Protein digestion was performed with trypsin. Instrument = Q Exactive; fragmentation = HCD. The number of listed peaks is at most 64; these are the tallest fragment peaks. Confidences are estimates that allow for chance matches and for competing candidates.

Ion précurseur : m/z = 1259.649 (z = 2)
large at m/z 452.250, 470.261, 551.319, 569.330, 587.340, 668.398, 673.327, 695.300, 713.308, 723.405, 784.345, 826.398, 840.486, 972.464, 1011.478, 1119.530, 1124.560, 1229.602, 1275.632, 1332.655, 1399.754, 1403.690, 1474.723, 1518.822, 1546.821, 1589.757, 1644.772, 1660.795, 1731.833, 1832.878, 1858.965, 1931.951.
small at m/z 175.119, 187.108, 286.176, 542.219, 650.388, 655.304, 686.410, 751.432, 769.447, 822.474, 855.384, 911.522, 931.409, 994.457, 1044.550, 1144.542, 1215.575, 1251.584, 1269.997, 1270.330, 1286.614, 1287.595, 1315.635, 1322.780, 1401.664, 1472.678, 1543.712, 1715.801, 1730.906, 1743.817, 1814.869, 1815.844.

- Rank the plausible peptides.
  SVVTTVVTAADAAGRFPSQNDLEAV (confidence 0.99)

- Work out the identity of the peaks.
  187.108 → b2
286.176 → b3
470.261 → b5-18
542.219 → int. PSQND
569.330 → b6-18
587.340 → b6
655.304 → int. PSQNDL
668.398 → b7-18
686.410 → b7
769.447 → b8-18
840.486 → b9-18
911.522 → b10-18
972.464 → y9
1044.550 → b11
1119.530 → y10
1275.632 → y11
1315.635 → y12-17
1332.655 → y12
1399.754 → b15
1403.690 → y13
1474.723 → y14
1518.822 → a16
1546.821 → b16
1589.757 → y15
1660.795 → y16
1730.906 → b18
1731.833 → y17
1814.869 → y18-18
1815.844 → y18-17
1832.878 → y18
1858.965 → b19
1931.951 → y19

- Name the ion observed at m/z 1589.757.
  Identity of m/z 1589.757: y15 - the last 15 residues (DAAGRFPSQNDLEAV), charge 1+.

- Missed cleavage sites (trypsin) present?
  1 missed: after R15.